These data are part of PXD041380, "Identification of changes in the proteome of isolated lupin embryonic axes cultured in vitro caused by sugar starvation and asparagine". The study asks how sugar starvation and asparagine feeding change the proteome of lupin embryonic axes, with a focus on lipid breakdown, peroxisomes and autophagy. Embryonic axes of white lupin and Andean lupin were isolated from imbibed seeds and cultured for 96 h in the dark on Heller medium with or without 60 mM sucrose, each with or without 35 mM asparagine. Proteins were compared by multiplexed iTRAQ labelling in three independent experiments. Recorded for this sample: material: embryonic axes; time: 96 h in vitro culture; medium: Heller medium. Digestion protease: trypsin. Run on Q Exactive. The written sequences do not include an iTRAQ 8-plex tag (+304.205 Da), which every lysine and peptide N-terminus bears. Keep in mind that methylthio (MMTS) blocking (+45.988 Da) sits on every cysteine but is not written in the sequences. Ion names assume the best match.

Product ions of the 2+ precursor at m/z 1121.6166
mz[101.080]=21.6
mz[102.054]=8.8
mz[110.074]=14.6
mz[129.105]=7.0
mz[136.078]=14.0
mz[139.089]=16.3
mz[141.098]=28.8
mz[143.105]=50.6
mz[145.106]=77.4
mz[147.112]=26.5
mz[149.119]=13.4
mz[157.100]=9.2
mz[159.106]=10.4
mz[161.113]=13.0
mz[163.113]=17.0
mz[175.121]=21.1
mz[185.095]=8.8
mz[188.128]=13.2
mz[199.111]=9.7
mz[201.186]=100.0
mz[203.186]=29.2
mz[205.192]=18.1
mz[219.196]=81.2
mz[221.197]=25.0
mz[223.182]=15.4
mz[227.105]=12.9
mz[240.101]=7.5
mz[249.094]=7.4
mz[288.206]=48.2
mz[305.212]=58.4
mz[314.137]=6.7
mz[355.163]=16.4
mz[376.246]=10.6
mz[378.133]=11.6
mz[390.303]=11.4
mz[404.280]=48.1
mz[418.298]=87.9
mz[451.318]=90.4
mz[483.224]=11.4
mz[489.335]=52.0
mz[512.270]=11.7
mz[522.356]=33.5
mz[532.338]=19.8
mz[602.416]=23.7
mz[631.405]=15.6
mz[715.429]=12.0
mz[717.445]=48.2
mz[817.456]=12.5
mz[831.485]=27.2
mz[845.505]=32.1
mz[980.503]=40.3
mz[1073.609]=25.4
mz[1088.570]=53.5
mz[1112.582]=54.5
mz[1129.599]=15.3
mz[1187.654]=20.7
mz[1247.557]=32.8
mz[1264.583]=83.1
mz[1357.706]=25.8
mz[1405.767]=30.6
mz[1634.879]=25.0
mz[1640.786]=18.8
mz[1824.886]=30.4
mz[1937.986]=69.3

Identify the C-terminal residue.
K = lysine.

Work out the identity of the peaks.
immonium E = 102.054 | cleaved tag = 305.212 | a1 = 390.303 | b1 = 418.298 | y1 = 451.318 | b2 = 489.335 | y2 = 522.356 | b3 = 602.416 | b4 = 717.445 | b5 = 831.485 | b7 = 1073.609 | b8 = 1187.654 | y11 = 1640.786

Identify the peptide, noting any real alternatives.
* LALDNLENFQEEAK: 99%

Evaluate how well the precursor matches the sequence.
The error is +3.7 ppm relative to the theoretical m/z of 1121.6124.